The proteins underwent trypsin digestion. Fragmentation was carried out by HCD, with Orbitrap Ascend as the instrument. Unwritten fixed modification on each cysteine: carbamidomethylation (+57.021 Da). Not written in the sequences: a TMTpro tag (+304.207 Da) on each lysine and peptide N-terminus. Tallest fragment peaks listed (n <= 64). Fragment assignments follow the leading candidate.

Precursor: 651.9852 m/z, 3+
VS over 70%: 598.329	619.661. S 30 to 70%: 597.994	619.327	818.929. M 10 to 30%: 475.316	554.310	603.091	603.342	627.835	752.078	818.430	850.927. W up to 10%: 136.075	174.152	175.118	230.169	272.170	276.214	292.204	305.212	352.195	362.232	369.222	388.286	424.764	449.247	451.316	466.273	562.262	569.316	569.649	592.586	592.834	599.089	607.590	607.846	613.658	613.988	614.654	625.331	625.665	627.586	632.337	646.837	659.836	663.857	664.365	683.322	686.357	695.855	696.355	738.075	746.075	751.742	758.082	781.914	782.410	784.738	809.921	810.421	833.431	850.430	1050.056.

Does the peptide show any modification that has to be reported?
Yes. Modification list: phosphorylation on S5 and oxidation on M6.

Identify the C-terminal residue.
Arginine, symbol R.

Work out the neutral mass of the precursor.
That works out to 1952.934 Da: (m/z − 1.00728) × 3.

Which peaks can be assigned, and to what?
- Imm-Y, 136.08
- y1, 175.12
- y2, 272.17
- tag ion, 305.21
- y3-NH3, 352.20
- b1, 362.23
- y3, 369.22
- y4-NH3, 449.25
- y4, 466.27
- b2, 475.32
- precursor-H3PO4+++, 619.33
- precursor-H3PO4+++ isotope, 619.66
- y6, 686.36
- b10-H3PO4++, 695.86
- b10-H3PO4++ isotope, 696.36

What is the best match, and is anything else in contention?
GLPPS[Phospho]M[Oxidation]ERGYPPPR
Assignment confidence: high

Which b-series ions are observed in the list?
b1 and b2.

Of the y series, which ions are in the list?
y1, y2, y3, y4 and y6.

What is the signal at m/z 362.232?
m/z 362.232, ion b1, the first residue (G), charge 1+.